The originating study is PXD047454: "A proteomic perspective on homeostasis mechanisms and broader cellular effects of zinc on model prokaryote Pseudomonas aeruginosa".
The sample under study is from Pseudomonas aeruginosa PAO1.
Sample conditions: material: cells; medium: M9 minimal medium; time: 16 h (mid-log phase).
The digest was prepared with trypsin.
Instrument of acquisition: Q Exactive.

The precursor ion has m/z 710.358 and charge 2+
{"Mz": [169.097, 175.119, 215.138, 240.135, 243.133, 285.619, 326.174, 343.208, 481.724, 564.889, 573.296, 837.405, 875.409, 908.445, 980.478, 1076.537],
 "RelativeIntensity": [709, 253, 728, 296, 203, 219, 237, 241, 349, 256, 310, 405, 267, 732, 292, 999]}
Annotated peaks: 169.097 = int. PA, 175.119 = y1, 215.138 = a2, 240.135 = int. PAA, 243.133 = b2, 326.174 = b3-H2O, 343.208 = y3, 573.296 = y5, 837.405 = y7, 908.445 = y8, 1076.537 = y10
Candidate peptides:
1. ELTPAATYTEPAR (99%)
Mods: none
Theoretical neutral mass: 1418.7042 Da
Explained intensity: 79%
Species: Pseudomonas aeruginosa